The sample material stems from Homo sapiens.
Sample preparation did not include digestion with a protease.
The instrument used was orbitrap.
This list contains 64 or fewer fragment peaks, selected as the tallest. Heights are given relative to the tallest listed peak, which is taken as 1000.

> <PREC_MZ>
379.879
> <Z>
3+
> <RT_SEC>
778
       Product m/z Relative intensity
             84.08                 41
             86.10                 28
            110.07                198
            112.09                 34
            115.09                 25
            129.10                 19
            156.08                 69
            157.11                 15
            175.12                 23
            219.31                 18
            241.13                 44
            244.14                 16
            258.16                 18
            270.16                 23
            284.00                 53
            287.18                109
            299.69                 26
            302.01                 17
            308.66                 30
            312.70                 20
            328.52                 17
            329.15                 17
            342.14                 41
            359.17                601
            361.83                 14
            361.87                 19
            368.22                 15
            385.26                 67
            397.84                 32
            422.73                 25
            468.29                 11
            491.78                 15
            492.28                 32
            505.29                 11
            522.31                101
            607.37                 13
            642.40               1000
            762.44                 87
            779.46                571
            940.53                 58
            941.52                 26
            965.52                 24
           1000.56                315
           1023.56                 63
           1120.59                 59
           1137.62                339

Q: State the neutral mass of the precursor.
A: 1136.615 Da. Working: subtract the proton mass 1.00728 from the m/z, then multiply by 3.

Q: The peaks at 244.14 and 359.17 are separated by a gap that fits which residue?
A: The gap comes to 115.03. The residue that fits is aspartate (D), residue mass 115.03.

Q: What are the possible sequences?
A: RSDTRPLRH
Chance of being right: 99%

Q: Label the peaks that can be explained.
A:
m/z 156.08: y(1)
m/z 522.31: y(4)
m/z 779.46: y(6)
m/z 244.14: b(2)
m/z 359.17: b(3)
m/z 308.66: b(5)^2+
m/z 491.78: b(8)^2+
m/z 505.29: y(4)-NH3
m/z 762.44: y(6)-NH3
m/z 342.14: b(3)-NH3
m/z 965.52: b(8)-NH3
m/z 1137.62: parent
m/z 258.16: int TR
m/z 86.10: immonium L/I
m/z 110.07: immonium H
m/z 112.09: immonium R-NH3